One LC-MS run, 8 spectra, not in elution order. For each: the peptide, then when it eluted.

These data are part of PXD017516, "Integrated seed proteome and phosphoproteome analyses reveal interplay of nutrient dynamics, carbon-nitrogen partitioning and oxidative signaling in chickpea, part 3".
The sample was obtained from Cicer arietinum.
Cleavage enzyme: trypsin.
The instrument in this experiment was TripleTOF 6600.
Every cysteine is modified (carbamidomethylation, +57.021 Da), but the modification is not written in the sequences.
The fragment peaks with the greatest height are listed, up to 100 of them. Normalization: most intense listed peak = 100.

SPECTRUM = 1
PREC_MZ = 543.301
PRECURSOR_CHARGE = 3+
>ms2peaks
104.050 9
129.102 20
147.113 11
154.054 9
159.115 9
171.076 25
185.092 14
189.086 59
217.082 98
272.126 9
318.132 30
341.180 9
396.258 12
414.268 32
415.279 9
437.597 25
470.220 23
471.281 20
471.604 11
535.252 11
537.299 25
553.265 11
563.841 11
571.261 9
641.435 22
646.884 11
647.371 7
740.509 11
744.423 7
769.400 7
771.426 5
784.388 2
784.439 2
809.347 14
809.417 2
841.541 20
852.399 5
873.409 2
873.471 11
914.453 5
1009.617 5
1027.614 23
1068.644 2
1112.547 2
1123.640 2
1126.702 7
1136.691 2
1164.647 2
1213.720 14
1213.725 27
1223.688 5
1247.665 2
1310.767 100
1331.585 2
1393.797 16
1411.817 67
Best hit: SETPSVGETVVKPAVK
Assignment confidence: 99%
What each peak is: 147.11 (y1), 159.12 (y3++), 414.27 (y4), 641.44 (y6), 740.51 (y7), 841.54 (y8), 1027.61 (y10), 1126.70 (y11), 563.84 (y11++), 1213.72 (y12), 1310.77 (y13), 437.60 (y13+++), 1411.82 (y14), 471.28 (y14+++), 217.08 (b2), 318.13 (b3), 129.10 (y1-H2O), 396.26 (y4-H2O), 1009.62 (y10-H2O), 646.88 (y13-H2O++), 647.37 (y13-NH3++), 1393.80 (y14-H2O), 189.09 (a2), 537.30 (prec-H2O+++), 185.09 (internal-PS), 341.18 (internal-PSVG)
Elution time: 21.2 minutes

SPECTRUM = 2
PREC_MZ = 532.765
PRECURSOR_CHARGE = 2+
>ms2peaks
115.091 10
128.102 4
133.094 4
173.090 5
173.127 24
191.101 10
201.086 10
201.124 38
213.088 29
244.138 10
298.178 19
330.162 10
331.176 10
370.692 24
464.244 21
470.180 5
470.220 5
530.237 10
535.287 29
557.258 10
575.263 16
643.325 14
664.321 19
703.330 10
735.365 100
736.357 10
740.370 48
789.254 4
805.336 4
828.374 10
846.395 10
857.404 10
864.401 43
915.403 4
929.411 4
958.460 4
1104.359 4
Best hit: SLEAEASTTR
Assignment confidence: 99%
What each peak is: 464.24 (y4), 535.29 (y5), 664.32 (y6), 735.37 (y7), 864.40 (y8), 201.12 (b2), 330.16 (b3), 530.24 (b5), 846.40 (y8-H2O), 173.13 (a2), 173.09 (internal-EA-CO), 201.09 (internal-EA)
Elution time: 17.4 minutes

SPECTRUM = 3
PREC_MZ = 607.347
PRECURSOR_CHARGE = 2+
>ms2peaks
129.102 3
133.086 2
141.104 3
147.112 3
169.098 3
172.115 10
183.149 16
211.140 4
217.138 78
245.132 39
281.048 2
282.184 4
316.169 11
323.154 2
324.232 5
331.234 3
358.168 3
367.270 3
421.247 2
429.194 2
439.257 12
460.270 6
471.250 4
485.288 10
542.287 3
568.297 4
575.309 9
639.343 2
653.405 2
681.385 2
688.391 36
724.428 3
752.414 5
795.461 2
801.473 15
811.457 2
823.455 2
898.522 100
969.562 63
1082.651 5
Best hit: MIAPILDELAK
Assignment confidence: 99%
What each peak is: 147.11 (y1), 331.23 (y3), 460.27 (y4), 575.31 (y5), 688.39 (y6), 801.47 (y7), 898.52 (y8), 969.56 (y9), 485.29 (y9++), 1082.65 (y10), 245.13 (b2), 316.17 (b3), 129.10 (y1-H2O), 217.14 (a2), 141.10 (internal-AP-CO), 169.10 (internal-AP), 282.18 (internal-IAP), 439.26 (internal-PILD), 568.30 (internal-PILDE), 681.39 (internal-PILDEL)
Elution time: 35.8 minutes

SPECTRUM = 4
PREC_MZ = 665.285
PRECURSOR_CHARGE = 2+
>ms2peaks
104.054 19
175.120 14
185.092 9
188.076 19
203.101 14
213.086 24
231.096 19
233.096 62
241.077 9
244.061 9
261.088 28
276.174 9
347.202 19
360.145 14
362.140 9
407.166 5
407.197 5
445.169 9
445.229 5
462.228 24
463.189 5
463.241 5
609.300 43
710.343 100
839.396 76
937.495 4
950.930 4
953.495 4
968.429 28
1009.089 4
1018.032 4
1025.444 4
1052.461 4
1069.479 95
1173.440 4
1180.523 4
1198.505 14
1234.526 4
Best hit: METEETFDATR
Assignment confidence: 99%
What each peak is: 175.12 (y1), 347.20 (y3), 462.23 (y4), 609.30 (y5), 710.34 (y6), 839.40 (y7), 968.43 (y8), 1069.48 (y9), 1198.51 (y10), 261.09 (b2), 362.14 (b3), 1052.46 (y9-NH3), 1180.52 (y10-H2O), 233.10 (a2), 203.10 (internal-ET-CO), 213.09 (internal-ET-H2O), 231.10 (internal-ET), 104.05 (immonium M)
Elution time: 21.6 minutes

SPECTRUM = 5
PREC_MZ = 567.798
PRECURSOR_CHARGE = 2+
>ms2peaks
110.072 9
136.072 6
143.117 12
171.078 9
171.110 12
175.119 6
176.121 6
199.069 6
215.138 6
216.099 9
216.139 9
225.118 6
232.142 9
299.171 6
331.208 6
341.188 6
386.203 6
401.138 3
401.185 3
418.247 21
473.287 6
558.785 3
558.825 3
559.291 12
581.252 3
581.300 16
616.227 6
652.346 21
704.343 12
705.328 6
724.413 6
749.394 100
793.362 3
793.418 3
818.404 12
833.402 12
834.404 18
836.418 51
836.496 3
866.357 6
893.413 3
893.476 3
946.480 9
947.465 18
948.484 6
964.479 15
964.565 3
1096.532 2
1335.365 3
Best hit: GLQSPAYSVGR
Assignment confidence: 99%
What each peak is: 175.12 (y1), 232.14 (y2), 331.21 (y3), 418.25 (y4), 581.30 (y5), 652.35 (y6), 749.39 (y7), 836.42 (y8), 964.48 (y9), 171.11 (b2), 299.17 (b3), 386.20 (b4), 818.40 (y8-H2O), 946.48 (y9-H2O), 947.47 (y9-NH3), 143.12 (a2), 558.79 (prec-H2O++), 559.29 (prec-NH3++), 216.10 (internal-QS)
Elution time: 21.9 minutes

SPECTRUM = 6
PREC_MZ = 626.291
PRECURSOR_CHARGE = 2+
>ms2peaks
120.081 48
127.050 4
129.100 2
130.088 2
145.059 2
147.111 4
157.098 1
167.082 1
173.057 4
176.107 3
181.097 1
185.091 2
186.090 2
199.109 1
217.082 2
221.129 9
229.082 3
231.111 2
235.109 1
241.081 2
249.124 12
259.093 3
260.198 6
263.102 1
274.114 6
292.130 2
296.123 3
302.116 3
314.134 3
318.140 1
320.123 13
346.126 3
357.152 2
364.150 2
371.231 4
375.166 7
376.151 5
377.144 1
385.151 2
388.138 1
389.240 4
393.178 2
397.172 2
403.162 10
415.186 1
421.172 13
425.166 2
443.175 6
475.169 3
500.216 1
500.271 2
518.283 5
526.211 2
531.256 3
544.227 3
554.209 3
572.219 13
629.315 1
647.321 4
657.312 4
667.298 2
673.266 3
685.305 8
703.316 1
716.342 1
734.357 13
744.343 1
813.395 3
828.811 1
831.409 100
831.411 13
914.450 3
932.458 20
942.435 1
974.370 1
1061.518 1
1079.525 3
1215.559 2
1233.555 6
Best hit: GDFTPSEEELK
Assignment confidence: 99%
What each peak is: 147.11 (y1), 260.20 (y2), 389.24 (y3), 518.28 (y4), 647.32 (y5), 734.36 (y6), 831.41 (y7), 932.46 (y8), 1079.53 (y9), 173.06 (b2), 320.12 (b3), 421.17 (b4), 130.09 (y1-NH3), 371.23 (y3-H2O), 500.27 (y4-H2O), 629.32 (y5-H2O), 716.34 (y6-H2O), 813.40 (y7-H2O), 914.45 (y8-H2O), 1061.52 (y9-H2O), 531.26 (y9-H2O++), 302.12 (b3-H2O), 403.16 (b4-H2O), 500.22 (b5-H2O), 974.37 (b9-H2O), 145.06 (a2), 292.13 (a3), 393.18 (a4), 157.10 (internal-PS-CO), 167.08 (internal-PS-H2O), 181.10 (internal-TP-H2O), 185.09 (internal-PS), 199.11 (internal-TP), 217.08 (internal-SE), 221.13 (internal-FT-CO), 231.11 (internal-FT-H2O), 235.11 (internal-DF-CO), 241.08 (internal-EE-H2O), 249.12 (internal-FT), 259.09 (internal-EE), 263.10 (internal-DF), 296.12 (internal-PSE-H2O), 314.13 (internal-PSE), 346.13 (internal-SEE), 364.15 (internal-DFT), 388.14 (internal-EEE), 443.18 (internal-PSEE), 475.17 (internal-SEEE), 572.22 (internal-PSEEE), 685.31 (internal-PSEEEL), 120.08 (immonium F)
Elution time: 23.4 minutes

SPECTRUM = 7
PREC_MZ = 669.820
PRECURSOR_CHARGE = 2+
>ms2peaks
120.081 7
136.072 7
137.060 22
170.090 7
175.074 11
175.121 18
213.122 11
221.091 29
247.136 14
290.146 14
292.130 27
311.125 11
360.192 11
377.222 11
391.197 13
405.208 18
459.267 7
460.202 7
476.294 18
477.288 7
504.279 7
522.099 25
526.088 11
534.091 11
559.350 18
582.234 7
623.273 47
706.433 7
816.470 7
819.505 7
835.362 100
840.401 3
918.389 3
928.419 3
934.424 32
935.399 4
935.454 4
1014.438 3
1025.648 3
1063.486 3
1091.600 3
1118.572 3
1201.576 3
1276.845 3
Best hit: GYALVPDGFEDR
Assignment confidence: 99%
What each peak is: 175.12 (y1), 290.15 (y2), 623.27 (y5), 835.36 (y7), 934.42 (y8), 221.09 (b2), 292.13 (b3), 405.21 (b4), 504.28 (b5), 120.08 (immonium F)
Elution time: 30.2 minutes

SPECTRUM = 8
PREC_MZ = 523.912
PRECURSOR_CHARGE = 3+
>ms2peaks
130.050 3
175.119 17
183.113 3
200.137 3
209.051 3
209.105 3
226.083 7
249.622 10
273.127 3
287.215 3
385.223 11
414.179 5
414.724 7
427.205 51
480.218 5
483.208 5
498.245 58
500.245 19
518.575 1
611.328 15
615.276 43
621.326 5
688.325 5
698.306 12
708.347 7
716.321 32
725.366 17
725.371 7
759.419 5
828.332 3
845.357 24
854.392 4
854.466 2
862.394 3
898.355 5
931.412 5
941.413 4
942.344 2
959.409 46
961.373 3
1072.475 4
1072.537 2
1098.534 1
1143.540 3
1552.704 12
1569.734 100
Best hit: RLDDDTENLAHDR
Assignment confidence: 99%
What each peak is: 175.12 (y1), 427.21 (y3), 498.25 (y4), 249.62 (y4++), 611.33 (y5), 725.37 (y6), 385.22 (b3), 500.25 (b4), 615.28 (b5), 716.32 (b6), 845.36 (b7), 959.41 (b8), 1072.48 (b9), 1143.54 (b10), 698.31 (b12++), 708.35 (y6-NH3), 828.33 (b7-NH3), 414.18 (b7-H2O++), 941.41 (b8-H2O), 688.33 (a6), 931.41 (a8), 1569.73 (prec), 209.11 (internal-AH)
Elution time: 18.6 minutes